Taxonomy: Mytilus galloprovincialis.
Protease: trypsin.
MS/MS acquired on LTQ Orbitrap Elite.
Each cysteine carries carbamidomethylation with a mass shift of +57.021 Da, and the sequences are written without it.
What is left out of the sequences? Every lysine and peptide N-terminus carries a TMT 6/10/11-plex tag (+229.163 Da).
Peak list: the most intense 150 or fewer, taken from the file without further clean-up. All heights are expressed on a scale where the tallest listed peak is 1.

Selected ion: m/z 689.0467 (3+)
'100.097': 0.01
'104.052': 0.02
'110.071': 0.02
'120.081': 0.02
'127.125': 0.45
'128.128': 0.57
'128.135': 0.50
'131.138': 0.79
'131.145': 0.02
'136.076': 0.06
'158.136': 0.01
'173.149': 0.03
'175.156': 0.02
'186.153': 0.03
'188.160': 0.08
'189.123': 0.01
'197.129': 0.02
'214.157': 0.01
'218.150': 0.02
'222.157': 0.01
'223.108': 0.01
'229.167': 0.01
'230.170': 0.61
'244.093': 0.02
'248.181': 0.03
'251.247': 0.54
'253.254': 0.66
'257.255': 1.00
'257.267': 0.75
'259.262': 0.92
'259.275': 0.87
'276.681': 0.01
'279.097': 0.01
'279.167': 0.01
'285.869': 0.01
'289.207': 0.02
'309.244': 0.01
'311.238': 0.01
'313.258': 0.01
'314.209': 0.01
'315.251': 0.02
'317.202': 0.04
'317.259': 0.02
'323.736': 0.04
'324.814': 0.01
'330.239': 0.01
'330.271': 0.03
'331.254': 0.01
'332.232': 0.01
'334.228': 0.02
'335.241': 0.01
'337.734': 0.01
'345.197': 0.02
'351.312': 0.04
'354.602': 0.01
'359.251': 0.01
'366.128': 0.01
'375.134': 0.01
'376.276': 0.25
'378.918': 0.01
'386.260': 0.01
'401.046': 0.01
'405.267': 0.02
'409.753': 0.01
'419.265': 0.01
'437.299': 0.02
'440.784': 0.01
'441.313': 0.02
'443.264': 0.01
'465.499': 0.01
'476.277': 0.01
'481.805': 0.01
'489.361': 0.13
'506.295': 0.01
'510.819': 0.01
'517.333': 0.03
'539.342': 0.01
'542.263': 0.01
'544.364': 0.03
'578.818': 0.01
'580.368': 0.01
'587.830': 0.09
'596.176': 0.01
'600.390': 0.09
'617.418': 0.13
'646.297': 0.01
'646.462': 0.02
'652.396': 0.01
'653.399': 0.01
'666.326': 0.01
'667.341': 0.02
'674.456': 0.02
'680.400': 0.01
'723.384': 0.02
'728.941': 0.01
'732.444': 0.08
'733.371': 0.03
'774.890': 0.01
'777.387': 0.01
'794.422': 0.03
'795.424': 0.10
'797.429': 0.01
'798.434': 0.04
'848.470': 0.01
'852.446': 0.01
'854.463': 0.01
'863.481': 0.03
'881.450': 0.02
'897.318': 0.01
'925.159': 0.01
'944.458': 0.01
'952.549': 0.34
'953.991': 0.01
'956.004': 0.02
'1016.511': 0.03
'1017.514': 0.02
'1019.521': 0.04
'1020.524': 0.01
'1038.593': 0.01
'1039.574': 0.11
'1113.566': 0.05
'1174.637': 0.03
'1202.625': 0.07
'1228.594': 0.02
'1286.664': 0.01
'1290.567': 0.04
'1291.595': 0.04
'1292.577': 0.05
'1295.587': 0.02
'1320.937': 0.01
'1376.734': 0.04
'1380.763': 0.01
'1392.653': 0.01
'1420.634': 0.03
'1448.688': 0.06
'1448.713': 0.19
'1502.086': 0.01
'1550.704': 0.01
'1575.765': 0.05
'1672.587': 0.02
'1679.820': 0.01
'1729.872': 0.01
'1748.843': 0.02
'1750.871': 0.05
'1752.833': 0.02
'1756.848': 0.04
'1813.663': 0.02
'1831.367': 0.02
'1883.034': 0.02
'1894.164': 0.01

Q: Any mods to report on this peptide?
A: Reportable modification: yes; deamidation on N4.

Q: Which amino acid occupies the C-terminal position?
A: Residue: lysine (K).

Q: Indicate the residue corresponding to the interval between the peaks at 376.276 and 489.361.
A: A difference of 113.085 is observed; it matches leucine or isoleucine (L/I), residue mass 113.084.

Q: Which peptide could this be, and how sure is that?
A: SKYN[Deamidated]SYMDQLK
Certainty: secure, 99%
Could also be: -

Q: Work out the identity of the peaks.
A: y1 376.276 | y2 489.361 | y3 617.418 | y4 732.444 | y5 863.481 | y7 1113.566 | y8 1228.594 | b1 317.202 | b2 674.456 | b2^2+ 337.734 | b3^2+ 419.265 | b4 952.549 | b5 1039.574 | b6 1202.625 | b7^2+ 667.341 | b8 1448.713 | y1-NH3 359.251 | y3-NH3 600.390 | a1 289.207 | a2 646.462 | M immonium 104.052 | Y immonium 136.076 | tag ion 230.170 | reporter 127.125 | reporter 128.128 | reporter 128.135 | reporter 131.138 | reporter 131.145

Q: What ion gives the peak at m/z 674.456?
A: m/z: 674.456 | Ion: b2 | Description: the first 2 residues (SK), charge 1+